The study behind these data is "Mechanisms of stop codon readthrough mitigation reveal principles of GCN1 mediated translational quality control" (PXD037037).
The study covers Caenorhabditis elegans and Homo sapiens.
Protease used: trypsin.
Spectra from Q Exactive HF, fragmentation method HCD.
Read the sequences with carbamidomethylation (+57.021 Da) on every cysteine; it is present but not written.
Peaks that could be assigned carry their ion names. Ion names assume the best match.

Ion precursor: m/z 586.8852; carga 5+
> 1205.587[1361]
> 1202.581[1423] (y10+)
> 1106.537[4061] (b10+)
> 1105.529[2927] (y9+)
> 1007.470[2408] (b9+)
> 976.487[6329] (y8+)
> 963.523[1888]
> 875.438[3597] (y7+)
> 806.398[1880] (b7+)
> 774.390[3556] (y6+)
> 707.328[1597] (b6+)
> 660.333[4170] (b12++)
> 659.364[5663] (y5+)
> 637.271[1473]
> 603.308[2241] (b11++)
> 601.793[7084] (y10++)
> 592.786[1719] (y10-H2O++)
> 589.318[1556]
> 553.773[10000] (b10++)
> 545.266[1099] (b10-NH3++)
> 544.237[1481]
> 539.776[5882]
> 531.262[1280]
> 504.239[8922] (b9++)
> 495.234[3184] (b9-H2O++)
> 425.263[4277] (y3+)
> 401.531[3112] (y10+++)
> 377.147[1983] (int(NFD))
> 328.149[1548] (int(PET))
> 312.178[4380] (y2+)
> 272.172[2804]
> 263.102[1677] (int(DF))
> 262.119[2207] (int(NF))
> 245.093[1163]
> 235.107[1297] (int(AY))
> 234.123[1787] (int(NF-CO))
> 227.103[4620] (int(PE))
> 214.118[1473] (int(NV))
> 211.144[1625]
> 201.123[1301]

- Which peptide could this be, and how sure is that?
  GIDFHHVSNVVNFDFPETTDAYIHR
Estimated confidence: confident, 99%

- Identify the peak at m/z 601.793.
  mz=601.793; ion=y10++; description=the last 10 residues (PETTDAYIHR), charge 2+

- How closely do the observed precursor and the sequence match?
  Using the theoretical m/z of 586.8829, one obtains an error of +3.8 ppm.